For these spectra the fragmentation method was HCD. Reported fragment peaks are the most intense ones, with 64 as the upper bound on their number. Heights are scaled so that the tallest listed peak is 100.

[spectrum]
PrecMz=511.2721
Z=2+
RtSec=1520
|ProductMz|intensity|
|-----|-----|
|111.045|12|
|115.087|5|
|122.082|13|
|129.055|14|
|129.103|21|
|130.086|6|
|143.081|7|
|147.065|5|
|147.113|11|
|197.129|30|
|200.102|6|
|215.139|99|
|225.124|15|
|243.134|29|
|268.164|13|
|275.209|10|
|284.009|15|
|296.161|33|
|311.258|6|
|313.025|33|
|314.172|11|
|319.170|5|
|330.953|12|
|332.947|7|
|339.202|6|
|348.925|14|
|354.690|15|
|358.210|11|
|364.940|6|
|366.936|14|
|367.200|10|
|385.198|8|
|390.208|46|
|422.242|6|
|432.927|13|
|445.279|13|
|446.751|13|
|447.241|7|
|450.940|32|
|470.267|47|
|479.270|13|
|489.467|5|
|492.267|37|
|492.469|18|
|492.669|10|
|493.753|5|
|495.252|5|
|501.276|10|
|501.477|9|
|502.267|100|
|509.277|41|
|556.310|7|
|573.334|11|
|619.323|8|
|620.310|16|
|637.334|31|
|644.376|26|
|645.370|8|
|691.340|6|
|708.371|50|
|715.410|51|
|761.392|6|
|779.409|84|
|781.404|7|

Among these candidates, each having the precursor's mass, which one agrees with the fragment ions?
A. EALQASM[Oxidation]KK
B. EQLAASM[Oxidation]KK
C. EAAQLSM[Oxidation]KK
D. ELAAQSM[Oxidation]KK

D, sequence ELAAQSM[Oxidation]KK. Matched b and y ions by option: 8 for A, 5 for B, 5 for C and 13 for D.

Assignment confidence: confident, 99%
Identified fragments: y1 at 147.11, y2 at 275.21, y3 at 422.24, y4 at 509.28, y5 at 637.33, y5++ at 319.17, y6 at 708.37, y6++ at 354.69, y7 at 779.41, y7++ at 390.21, y8++ at 446.75, b2 at 243.13, b3 at 314.17, y1-H2O at 129.10, y1-NH3 at 130.09, y4-CH4SO at 445.28, y5-CH4SO at 573.33, y5-H2O at 619.32, y5-NH3 at 620.31, y6-CH4SO at 644.38, y6-NH3 at 691.34, y7-CH4SO at 715.41, y7-H2O at 761.39, y7-CH4SO++ at 358.21, b2-H2O at 225.12, b3-H2O at 296.16, b4-H2O at 367.20, b5-H2O at 495.25, a2 at 215.14, prec-CH4SO++ at 479.27, prec-H2O++ at 502.27, AA-CO internal at 115.09, AA internal at 143.08, AQ internal at 200.10